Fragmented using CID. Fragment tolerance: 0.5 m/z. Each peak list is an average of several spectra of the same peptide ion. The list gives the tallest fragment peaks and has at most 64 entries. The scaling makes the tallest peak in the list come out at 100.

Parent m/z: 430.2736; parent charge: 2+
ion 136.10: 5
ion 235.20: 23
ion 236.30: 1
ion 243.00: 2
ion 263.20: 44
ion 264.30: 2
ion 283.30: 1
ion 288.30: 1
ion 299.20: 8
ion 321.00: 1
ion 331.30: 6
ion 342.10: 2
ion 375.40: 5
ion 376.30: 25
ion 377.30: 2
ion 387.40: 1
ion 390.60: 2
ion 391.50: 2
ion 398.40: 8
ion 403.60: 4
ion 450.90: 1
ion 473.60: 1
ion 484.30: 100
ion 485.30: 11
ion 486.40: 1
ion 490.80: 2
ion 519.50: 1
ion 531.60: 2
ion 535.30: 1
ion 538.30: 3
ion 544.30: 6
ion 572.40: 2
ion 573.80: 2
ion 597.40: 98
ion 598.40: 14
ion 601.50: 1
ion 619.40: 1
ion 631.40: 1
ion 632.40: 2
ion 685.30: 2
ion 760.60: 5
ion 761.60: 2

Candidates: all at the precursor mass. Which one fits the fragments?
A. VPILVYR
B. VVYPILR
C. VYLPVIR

C, sequence VYLPVIR. The number of matched b and y ions is 2 for A, 5 for B and 12 for C.

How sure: 99%
Ion assignments:
- imm(Y), 136.10
- a2, 235.20
- b2, 263.20
- y5++, 299.20
- b3, 376.30
- b3 isotope, 377.30
- y4, 484.30
- y4 isotope, 485.30
- a5, 544.30
- b5, 572.40
- y5, 597.40
- y5 isotope, 598.40
- y6, 760.60
- y6 isotope, 761.60